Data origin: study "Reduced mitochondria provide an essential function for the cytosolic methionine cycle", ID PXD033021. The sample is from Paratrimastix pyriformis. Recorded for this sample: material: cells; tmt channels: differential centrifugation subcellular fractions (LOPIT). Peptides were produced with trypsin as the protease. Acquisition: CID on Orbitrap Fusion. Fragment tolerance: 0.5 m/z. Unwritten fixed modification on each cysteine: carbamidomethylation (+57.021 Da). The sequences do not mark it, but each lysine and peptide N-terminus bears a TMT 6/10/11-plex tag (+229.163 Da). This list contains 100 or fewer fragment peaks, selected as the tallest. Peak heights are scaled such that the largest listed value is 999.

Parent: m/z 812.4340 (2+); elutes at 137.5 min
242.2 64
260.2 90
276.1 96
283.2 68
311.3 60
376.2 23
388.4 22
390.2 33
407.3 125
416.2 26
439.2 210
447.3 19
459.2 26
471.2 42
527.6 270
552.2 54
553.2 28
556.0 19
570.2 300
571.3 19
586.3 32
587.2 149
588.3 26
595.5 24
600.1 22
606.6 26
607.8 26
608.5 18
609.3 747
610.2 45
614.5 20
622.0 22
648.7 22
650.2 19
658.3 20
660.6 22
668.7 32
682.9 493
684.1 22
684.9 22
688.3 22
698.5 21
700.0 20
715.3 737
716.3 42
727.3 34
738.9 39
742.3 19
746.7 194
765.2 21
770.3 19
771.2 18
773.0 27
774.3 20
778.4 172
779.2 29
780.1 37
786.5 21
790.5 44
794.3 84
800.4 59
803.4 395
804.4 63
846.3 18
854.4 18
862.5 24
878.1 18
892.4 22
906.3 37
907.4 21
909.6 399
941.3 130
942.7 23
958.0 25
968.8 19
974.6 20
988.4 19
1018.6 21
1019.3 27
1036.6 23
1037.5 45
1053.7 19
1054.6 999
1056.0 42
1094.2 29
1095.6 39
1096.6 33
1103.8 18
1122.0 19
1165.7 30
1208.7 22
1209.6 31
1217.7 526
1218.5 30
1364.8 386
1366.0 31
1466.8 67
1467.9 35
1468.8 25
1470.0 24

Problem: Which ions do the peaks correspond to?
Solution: b8 at 1054.6; b5 at 715.3; b9 at 1217.7; y7 at 909.6; prec-H2O++ at 803.4; b10 at 1364.8; y4 at 570.2; b4 at 587.2; b7 at 941.3; y3 at 407.3; y2 at 260.2; b6-H2O or y6-H2O at 794.3; y2-H2O at 242.2; y4-H2O at 552.2; b5 M+1 at 716.3; y3-NH3 at 390.2; y9 at 1165.7; b3 at 459.2; b4 M+1 at 588.3; b8-H2O at 1036.6; y7-NH3 at 892.4; b2 at 388.4; b5-NH3 at 698.5; y4 M+1 at 571.3

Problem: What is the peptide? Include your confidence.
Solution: GTAQQPEIYFQL (0.99)